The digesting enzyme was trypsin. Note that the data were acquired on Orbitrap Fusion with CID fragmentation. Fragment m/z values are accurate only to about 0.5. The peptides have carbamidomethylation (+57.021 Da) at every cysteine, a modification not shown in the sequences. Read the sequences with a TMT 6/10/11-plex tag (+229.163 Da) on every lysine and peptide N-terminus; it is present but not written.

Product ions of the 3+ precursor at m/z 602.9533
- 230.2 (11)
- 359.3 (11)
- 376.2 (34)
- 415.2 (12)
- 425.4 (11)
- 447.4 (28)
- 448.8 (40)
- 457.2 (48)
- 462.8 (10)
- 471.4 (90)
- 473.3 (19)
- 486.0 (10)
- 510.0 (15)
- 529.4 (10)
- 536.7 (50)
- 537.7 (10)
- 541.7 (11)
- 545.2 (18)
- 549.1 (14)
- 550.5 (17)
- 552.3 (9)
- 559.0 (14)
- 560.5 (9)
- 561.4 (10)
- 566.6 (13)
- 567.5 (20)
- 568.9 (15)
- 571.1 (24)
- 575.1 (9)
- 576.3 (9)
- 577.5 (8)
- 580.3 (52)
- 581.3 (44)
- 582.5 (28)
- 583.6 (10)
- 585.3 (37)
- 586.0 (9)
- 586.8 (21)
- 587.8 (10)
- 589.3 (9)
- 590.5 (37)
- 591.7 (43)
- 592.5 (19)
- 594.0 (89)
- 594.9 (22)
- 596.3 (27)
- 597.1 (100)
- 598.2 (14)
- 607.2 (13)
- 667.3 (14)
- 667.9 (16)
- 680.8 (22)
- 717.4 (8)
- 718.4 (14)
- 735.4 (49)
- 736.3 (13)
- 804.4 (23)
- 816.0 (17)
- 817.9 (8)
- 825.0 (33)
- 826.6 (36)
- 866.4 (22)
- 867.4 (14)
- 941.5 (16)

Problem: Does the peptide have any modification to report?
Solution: None.

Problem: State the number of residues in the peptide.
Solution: A total of 11 residues.

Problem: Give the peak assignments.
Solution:
  376.2 y1 +K
  447.4 y2 +A
  607.2 y3 +C
  735.4 y4 +Q
  866.4 y5 +M
  667.9 y9++
  473.3 b2 +NE
  804.4 b5 +GCN
  941.5 b6 +H
  471.4 b6++
  536.7 b7++ +M
  680.8 b9++ +QC
  359.3 y1-NH3
  589.3 y3-H2O
  718.4 y4-NH3
  597.1 precursor-H2O+++
  736.3 y4 iso1
  867.4 y5 iso1

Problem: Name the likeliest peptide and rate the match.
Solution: NEGCNHMQCAK
Certainty: 0.99
Not ruled out: n/a

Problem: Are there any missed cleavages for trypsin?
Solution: No site was missed.

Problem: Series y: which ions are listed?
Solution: y1, y2, y3, y4, y5 and y9.

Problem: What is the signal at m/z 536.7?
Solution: The peak at m/z 536.7 is assigned to b7++, which represents the first 7 residues (NEGCNHM), charge 2+.